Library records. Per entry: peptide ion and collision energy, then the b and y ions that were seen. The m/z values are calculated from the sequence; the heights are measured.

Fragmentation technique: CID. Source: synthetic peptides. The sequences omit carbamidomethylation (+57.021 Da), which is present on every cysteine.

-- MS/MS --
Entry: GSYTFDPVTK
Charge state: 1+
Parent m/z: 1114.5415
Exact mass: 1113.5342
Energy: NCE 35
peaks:
444.282	1.00 y4
867.388	0.24 b8
968.436	0.19 b9
559.309	0.10 y5
807.425	0.09 y7
706.377	0.08 y6
970.488	0.08 y8
671.267	0.04 b6
409.172	0.02 b4
768.320	0.02 b7
347.229	0.01 y3

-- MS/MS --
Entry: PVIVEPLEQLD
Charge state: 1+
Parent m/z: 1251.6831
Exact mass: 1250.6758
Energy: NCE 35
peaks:
1118.646	1.00 b10
714.367	0.88 y6
1005.562	0.62 b9
877.503	0.35 b8
843.409	0.18 y7
538.324	0.12 b5
748.460	0.11 b7
942.478	0.08 y8
1055.562	0.06 y9
635.376	0.03 b6
409.281	0.02 b4

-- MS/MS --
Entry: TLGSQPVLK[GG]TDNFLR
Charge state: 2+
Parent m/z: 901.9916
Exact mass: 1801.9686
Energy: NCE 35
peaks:
1316.732	1.00 y10
794.926	0.42 y13++
765.389	0.41 y6
1007.527	0.35 y7
1120.611	0.27 y8
658.870	0.23 y10++
766.415	0.20 y12++
549.314	0.16 y4
1038.594	0.16 b9
664.341	0.13 y5
487.251	0.11 b5
796.456	0.09 b8
851.468	0.08 y14++
560.809	0.07 y8++
1254.669	0.07 b11
683.372	0.05 b7
1219.679	0.05 y9
1628.864	0.05 b14
722.899	0.04 y11++
359.193	0.03 b4
435.271	0.03 y3
504.267	0.03 y7++
584.304	0.03 b6
758.394	0.03 b13++
814.936	0.03 b14++
1139.642	0.03 b10
1515.780	0.03 b13
272.160	0.02 b3
288.203	0.02 y2
570.325	0.02 b10++
610.343	0.02 y9++
684.859	0.02 b12++
1444.791	0.02 y11
1588.844	0.02 y13
627.838	0.01 b11++
1368.712	0.01 b12

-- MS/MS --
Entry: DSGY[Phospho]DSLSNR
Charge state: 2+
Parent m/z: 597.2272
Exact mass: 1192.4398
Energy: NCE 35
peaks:
376.194	1.00 y3
496.198	0.74 y8++
691.337	0.63 y6
503.117	0.39 b4
576.310	0.38 y5
991.388	0.31 y8
489.278	0.29 y4
818.260	0.26 b7
618.144	0.19 b5
539.714	0.18 y9++
289.162	0.16 y2
934.367	0.15 y7
705.176	0.08 b6
175.119	0.06 y1
905.292	0.06 b8
1019.335	0.05 b9
203.066	0.03 b2
467.687	0.02 y7++
260.088	0.01 b3

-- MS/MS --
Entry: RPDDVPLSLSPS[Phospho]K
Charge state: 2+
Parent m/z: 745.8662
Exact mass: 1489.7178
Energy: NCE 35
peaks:
484.215	1.00 b4
1080.568	0.89 b10
1237.571	0.64 y11
583.283	0.60 b5
254.161	0.55 b2
993.536	0.41 b9
908.449	0.40 y8
1007.517	0.39 y9
1122.544	0.33 y10
369.188	0.32 b3
498.196	0.31 y4
411.164	0.27 y3
793.420	0.25 b7
314.111	0.22 y2
680.336	0.19 b6
589.314	0.14 b11++
672.813	0.14 b12++
880.452	0.14 b8
611.280	0.11 y5
397.214	0.10 b7++
540.788	0.09 b10++
667.816	0.09 y12++
811.396	0.09 y7
1344.620	0.09 b12
497.272	0.07 b9++
504.262	0.07 y9++
454.728	0.06 y8++
619.289	0.06 y11++
406.202	0.04 y7++
440.730	0.04 b8++
561.776	0.03 y10++
1177.621	0.03 b11
349.660	0.02 y6++
1334.624	0.01 y12

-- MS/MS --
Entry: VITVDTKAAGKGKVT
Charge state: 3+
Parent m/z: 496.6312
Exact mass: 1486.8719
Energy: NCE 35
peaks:
638.367	1.00 y13++
587.843	0.16 y12++
430.272	0.12 y9++
694.909	0.12 y14++
538.309	0.09 y11++
213.160	0.08 b2
684.914	0.07 b14++
480.795	0.06 y10++
478.774	0.05 b10++
629.350	0.05 b6
589.367	0.03 y6
635.380	0.03 b13++
314.207	0.02 b3
366.224	0.02 y8++
404.250	0.02 y4
528.303	0.02 b5
731.441	0.02 y8
660.404	0.01 y7

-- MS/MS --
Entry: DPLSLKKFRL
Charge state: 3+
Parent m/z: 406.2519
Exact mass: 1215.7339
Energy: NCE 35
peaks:
502.834	1.00 y8++
446.292	0.64 y7++
551.361	0.36 y9++
435.271	0.21 y3
282.187	0.14 y4++
563.366	0.14 y4